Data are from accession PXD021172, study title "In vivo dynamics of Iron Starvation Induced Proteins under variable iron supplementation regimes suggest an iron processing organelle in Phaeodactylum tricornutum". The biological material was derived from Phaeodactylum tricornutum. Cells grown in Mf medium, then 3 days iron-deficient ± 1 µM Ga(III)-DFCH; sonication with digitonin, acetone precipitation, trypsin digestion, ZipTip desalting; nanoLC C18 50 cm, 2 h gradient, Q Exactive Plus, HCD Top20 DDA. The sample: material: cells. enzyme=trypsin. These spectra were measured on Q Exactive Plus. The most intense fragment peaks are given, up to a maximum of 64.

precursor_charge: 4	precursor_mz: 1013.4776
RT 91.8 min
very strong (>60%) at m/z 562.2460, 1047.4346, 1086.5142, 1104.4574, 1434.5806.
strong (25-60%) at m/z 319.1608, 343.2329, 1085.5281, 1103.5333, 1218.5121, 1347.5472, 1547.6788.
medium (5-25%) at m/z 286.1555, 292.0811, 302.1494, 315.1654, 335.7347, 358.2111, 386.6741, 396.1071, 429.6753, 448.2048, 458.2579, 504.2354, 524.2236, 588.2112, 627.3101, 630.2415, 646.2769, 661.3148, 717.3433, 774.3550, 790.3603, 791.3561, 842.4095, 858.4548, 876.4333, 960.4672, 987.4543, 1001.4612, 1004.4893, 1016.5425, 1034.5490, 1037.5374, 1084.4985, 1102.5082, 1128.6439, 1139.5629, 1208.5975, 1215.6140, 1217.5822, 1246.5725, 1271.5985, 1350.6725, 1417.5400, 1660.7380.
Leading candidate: GTSDANTPFIVWLTGGPGC(+57.02)SSTLALLSENGPC(+57.02)EVNEDGK [probable]
Modifications: carbamidomethylation on C19 and carbamidomethylation on C32 | Molecular formula: C172H268N46O63S2 | Precursor mass error: +4.7 ppm | Share of listed intensity explained: 63% | Bond coverage: 13 of 38 | Protein's organism: Phaeodactylum tricornutum | Neutral mass: 4049.881 Da | Order not shown by the fragments: G1-V11, W12-A24, P31-C32, D37-K39
Peak annotations:
562.2460 y5
1104.4574 y10
1434.5806 y13
1047.4346 y9
1086.5142 b11-NH3
1218.5121 y11
1103.5333 b11
319.1608 y3
1547.6788 y14
1347.5472 y12
1085.5281 b11-H2O
1271.5985 b12-H2O
661.3148 y6
790.3603 y7
630.2415 b7-NH3
1417.5400 y13-NH3
1660.7380 y15
987.4543 b10-NH3
358.2111 int PFI
448.2048 y4
286.1555 int VW
524.2236 y9²⁺
386.6741 y7-H2O²⁺